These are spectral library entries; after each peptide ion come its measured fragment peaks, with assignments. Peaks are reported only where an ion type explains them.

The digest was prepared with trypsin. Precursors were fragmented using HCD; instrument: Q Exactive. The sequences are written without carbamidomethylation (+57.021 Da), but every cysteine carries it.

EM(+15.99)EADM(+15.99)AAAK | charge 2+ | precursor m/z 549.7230
84.045	14	immonium E-H2O
84.081	18	immonium K-NH3
102.055	33	a1
129.102	46	y1-H2O
130.086	65	y1-NH3
147.113	70	y1
213.087	17	b2-CH4SO
218.150	34	y2
259.075	100	b2-H2O
277.085	16	b2
289.187	21	y3
360.224	16	y4
388.117	36	b3-H2O
403.174	31	y8-NH3^2
453.206	10	y9-CH4SO^2
485.205	8	y9^2
507.260	18	y5
558.289	17	y6-CH4SO
622.287	45	y6
629.325	16	y7-CH4SO
693.324	41	y7
758.368	25	y8-CH4SO
804.357	15	y8-H2O
822.366	62	y8
Reliability: good